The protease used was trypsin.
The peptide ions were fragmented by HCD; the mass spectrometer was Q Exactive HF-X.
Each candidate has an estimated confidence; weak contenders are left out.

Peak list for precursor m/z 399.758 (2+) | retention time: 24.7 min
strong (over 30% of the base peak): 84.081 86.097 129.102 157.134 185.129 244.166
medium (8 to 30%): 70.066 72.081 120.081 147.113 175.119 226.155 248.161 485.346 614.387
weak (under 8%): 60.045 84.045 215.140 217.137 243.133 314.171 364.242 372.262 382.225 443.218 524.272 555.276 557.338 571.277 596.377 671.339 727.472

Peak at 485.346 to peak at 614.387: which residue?
The match is glutamate (E): gap 129.041, residue mass 129.043.

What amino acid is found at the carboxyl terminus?
Lysine, i.e. K.

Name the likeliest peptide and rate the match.
ALELKPK
Posterior probability: 0.99

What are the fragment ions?
- Imm-P, 70.07
- Imm-E-H2O, 84.05
- Imm-K-NH3, 84.08
- Imm-L/I, 86.10
- y1-H2O+, 129.10
- y1+, 147.11
- a2+, 157.13
- b2+, 185.13
- internal-LE-CO, 215.14
- y2-H2O+, 226.16
- internal-LE, 243.13
- y2+, 244.17
- b3+, 314.17
- y6++, 364.24
- y3+, 372.26
- y4+, 485.35
- y5-H2O+, 596.38
- y5+, 614.39
- y6+, 727.47

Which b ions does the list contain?
b2 and b3.

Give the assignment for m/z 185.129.
For m/z 185.129, the assignment is b2+: the first 2 residues (AL), charge 1+.